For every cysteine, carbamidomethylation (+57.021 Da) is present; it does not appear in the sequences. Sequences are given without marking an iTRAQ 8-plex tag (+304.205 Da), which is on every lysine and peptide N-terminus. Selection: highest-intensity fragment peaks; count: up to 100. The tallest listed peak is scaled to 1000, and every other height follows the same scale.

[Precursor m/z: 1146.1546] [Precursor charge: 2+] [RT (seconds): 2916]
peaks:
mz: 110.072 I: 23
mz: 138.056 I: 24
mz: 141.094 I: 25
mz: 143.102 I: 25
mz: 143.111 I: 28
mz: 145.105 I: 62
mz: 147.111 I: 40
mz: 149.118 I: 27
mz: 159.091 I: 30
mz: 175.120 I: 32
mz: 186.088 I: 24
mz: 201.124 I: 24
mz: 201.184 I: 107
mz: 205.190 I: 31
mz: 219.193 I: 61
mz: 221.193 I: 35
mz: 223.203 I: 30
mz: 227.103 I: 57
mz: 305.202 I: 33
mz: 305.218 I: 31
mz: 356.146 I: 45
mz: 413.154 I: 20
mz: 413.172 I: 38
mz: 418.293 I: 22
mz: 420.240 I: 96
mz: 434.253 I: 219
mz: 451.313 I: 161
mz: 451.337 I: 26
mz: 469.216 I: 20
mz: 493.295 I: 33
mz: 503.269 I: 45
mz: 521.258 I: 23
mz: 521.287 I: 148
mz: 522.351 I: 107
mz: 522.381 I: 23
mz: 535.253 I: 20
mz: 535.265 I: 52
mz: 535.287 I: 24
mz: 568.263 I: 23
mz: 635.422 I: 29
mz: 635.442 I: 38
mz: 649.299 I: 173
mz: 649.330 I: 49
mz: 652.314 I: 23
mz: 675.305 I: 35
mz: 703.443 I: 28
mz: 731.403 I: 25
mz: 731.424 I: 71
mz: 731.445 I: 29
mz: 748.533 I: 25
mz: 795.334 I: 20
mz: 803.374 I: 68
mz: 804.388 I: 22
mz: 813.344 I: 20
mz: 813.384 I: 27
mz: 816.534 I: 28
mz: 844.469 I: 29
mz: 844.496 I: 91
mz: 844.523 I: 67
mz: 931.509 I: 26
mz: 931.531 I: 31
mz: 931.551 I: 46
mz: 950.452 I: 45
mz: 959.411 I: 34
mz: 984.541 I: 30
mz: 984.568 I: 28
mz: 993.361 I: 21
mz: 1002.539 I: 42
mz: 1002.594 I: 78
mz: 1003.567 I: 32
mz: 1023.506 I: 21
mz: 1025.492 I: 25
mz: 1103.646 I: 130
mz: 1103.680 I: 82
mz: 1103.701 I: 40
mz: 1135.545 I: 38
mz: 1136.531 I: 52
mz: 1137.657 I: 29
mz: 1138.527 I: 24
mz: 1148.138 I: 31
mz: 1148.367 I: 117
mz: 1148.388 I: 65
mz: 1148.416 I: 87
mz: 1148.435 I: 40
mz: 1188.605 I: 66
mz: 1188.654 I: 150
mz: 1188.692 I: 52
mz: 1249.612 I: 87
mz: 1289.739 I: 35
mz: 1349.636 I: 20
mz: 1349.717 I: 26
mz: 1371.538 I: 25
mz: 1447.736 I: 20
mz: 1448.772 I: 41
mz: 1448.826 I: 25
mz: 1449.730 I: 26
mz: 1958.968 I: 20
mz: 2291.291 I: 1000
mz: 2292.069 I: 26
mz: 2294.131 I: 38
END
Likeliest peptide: ESPLISAWPEELIAK (99%)
Formula: C92[13C]14H171N23[15N]2O30 | Monoisotopic mass: 2290.3034 Da | Backbone bonds with an ion: 11 of 14 | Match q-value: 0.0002 | Protein: Hexose-6-phosphate dehydrogenase/glucose 1-dehydrogenase (H6PD, A0ABI8AH70) | Order not shown by the fragments: P3-L4, P9-E11
Assigned peaks: 2291.291 [precursor], 434.253 [b1], 451.313 [y1], 1188.654 [b8], 521.287 [b2], 1103.646 [y7], 522.351 [y2], 844.496 [b5], 1002.594 [b7], 731.424 [b4], 356.146 [int(PEE)], 503.269 [b2-H2O], 635.442 [y3], 1289.739 [y8], 493.295 [a2], 931.531 [b6], 159.091 [imm. W], 1137.657 [precursor-NH3 2+], 984.568 [b7-H2O], 748.533 [y4]

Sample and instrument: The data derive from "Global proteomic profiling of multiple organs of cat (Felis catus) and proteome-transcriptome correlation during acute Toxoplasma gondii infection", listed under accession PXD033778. The sample was obtained from Felis catus. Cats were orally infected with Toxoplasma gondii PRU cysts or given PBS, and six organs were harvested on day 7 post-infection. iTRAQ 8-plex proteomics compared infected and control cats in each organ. Conditions of this sample: time: 7 days post-infection. Protease for the digest: trypsin. MS instrument: TripleTOF 5600.